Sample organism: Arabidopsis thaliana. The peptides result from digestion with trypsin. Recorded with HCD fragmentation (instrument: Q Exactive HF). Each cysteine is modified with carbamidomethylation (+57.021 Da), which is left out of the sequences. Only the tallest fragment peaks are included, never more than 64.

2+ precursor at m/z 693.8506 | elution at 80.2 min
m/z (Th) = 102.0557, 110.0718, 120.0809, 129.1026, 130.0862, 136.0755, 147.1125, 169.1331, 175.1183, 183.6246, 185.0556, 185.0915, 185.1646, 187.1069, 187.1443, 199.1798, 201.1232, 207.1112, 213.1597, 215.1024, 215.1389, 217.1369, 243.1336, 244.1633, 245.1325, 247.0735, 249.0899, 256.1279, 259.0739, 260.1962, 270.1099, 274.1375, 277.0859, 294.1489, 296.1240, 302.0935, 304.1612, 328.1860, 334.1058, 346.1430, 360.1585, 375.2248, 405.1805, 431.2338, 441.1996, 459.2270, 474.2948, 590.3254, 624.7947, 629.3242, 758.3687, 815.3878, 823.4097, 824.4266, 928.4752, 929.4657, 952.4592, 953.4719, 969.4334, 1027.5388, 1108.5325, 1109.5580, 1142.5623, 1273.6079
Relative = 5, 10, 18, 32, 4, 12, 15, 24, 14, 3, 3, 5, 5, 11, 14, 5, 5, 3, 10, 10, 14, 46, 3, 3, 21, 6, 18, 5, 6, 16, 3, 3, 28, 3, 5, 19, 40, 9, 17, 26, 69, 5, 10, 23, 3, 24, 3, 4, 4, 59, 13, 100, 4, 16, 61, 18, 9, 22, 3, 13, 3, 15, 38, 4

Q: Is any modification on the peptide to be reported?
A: Yes, this peptide has deamidation on N3.

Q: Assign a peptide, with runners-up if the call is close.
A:
#1 IMN[+0.9840]VLGEPIDER 99%

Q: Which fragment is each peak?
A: 815.3878 y7, 360.1585 b3, 928.4752 y8, 629.3242 b6, 217.1369 a2, 304.1612 y2, 1142.5623 y10, 346.1430 int(MN[+0.9840]V), 459.2270 b4, 431.2338 a4, 245.1325 b2, 175.1183 y1, 758.3687 b7, 1027.5388 y9, 187.1069 int(N[+0.9840]V-CO), 215.1024 int(N[+0.9840]V), 213.1597 int(VL), 328.1860 int(N[+0.9840]VL), 247.0735 int(MN[+0.9840]), 185.1646 int(VL-CO), 102.0557 Imm-E, 1273.6079 y11

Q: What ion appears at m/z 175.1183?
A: The signal at m/z 175.1183 corresponds to y1, namely the last residue (R), charge 1+.